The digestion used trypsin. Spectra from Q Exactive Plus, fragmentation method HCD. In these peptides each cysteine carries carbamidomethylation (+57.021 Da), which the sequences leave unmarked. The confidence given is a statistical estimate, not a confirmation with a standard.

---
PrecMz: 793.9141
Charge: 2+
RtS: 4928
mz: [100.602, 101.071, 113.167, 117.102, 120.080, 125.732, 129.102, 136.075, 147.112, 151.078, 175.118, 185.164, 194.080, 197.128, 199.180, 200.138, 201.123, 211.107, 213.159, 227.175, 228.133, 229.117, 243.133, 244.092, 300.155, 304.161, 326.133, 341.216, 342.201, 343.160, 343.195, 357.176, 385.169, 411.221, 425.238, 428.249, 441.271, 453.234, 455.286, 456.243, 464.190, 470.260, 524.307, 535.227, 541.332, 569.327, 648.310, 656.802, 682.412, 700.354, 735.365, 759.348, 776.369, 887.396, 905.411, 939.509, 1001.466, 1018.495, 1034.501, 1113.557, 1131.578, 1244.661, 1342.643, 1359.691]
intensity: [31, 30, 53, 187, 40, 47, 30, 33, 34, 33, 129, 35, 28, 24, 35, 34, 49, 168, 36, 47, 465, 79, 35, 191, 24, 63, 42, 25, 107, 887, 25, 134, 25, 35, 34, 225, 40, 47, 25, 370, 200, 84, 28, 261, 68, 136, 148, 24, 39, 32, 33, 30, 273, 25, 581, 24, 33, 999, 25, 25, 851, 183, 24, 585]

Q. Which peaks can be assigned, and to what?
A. 175.118 (y_1), 304.161 (y_2), 464.190 (y_3), 535.227 (y_4), 648.310 (y_5), 776.369 (y_6), 905.411 (y_7), 1018.495 (y_8), 1131.578 (y_9), 1244.661 (y_10), 1359.691 (y_11), 228.133 (b_2), 343.160 (b_3), 456.243 (b_4), 569.327 (b_5), 682.412 (b_6), 939.509 (b_8), 759.348 (y_6-NH3), 887.396 (y_7-H2O), 1001.466 (y_8-NH3), 735.365 (y_12-H2O(2+)), 211.107 (b_2-NH3), 326.133 (b_3-NH3), 200.138 (a_2), 428.249 (a_4), 541.332 (a_5), 199.180 (II-CO internal), 201.123 (DI-CO internal), 227.175 (II internal), 229.117 (DI internal), 243.133 (IE internal), 244.092 (QD internal), 342.201 (DII internal), 357.176 (QDI internal), 455.286 (DIII internal), 470.260 (QDII internal), 101.071 (immonium Q)

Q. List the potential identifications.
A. VQDIIIEQLACER
ID confidence: near certain